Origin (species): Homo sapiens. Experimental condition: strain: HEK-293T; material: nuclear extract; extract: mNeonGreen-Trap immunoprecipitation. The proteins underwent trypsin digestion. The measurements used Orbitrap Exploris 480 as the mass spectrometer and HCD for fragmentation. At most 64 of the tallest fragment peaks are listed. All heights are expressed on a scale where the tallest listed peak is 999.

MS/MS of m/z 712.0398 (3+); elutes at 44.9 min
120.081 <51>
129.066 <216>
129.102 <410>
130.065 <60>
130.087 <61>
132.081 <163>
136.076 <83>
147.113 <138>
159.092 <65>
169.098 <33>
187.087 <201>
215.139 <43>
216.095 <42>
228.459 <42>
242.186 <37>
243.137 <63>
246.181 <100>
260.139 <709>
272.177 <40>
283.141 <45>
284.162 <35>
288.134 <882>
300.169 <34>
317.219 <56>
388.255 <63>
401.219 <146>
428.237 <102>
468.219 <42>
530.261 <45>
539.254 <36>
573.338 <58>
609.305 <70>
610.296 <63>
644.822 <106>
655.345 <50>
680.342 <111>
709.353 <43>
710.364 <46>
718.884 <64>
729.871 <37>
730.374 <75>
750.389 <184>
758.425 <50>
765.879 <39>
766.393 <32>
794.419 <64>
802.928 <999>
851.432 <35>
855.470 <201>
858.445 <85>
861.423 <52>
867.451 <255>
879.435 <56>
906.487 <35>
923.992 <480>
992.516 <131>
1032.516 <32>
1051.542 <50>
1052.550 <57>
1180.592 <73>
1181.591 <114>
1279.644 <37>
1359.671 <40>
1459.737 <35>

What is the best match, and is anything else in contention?
TWLEPAPRGEAAPGQGQAAVK
Conf.: secure
Other candidates: none

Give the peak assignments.
129.102 y1-H2O
130.087 y1-NH3
147.113 y1
159.092 imm(W)
169.098 PA internal
246.181 y2
260.139 a2
272.177 WL-CO internal
283.141 PGQ internal
288.134 b2
300.169 WL internal
317.219 y3
388.255 y4
401.219 b3
428.237 y9++
468.219 PGQGQ internal
530.261 b4
539.254 PGQGQA internal
573.338 y6
609.305 b5-H2O
680.342 b6-H2O
710.364 y15-NH3++
718.884 y15++
794.419 y17-NH3++
802.928 y17++
855.470 y9
858.445 y18-H2O++
867.451 y18++
923.992 y19++
1279.644 b12
1359.671 b13-NH3

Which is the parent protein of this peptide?
Homeobox protein Hox-B9 (HOXB9, P17482), residues 97 to 117.

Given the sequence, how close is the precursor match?
The theoretical m/z is 712.0395, which gives an error of +0.4 ppm.

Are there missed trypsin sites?
Missed sites: 1, after R8.